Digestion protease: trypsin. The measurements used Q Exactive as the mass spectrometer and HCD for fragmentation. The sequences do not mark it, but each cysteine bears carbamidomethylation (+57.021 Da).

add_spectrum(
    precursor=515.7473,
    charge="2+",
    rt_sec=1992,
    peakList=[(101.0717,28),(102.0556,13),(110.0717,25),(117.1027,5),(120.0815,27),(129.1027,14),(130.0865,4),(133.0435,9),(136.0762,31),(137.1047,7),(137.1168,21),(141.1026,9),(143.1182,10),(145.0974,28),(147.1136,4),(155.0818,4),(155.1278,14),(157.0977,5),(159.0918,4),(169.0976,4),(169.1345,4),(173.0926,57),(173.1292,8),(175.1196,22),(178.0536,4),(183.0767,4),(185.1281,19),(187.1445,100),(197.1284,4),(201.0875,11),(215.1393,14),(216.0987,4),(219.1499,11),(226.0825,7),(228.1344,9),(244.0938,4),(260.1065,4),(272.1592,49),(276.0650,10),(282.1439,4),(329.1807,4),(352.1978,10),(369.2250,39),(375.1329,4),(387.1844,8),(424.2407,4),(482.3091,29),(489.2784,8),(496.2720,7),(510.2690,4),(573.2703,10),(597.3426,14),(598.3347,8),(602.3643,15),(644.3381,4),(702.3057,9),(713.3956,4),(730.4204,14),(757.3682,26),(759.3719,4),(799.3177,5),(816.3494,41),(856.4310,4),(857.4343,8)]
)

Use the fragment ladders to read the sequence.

The neutral mass of the precursor (m/z 515.7473, 2+) is 1029.480 Da.

Start at 19.018 (water plus a proton) and follow the y series from the C-terminus:
y1 185.1281: +166.1103 = R(+10.01)
y2 272.1592: +87.0311 = S
y3 387.1844: +115.0252 = D
y4 573.2703: +186.0859 = W
y5 702.3057: +129.0354 = E
y6 816.3494: +114.0437 = N
From the last y ion to the intact peptide (MH+): 214.14 = a gap, perhaps L/I + T

Take a proton (1.007) as the start and read the b series from the N-terminus:
b2 215.1393: +214.1320 = a gap, perhaps L/I + T
b3 329.1807: +114.0414 = N

That gives [gap 214.1320]NEWDSR(+10.01); these steps do not settle the rest.

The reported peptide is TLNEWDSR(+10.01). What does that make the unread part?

TL accounts for the 214.1320 gap (calc. 214.132).
Whole peptide: calculated 1029.475 Da, measured 1029.480.

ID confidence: very strong, 99%
Peak assignments: imm. E at 102.06 | imm. W at 159.09 | y1 at 185.13 | a2 at 187.14 | b2-H2O at 197.13 | b2 at 215.14 | y2 at 272.16 | b3 at 329.18 | y3 at 387.18 | y4 at 573.27 | y5 at 702.31 | y6-NH3 at 799.32 | y6 at 816.35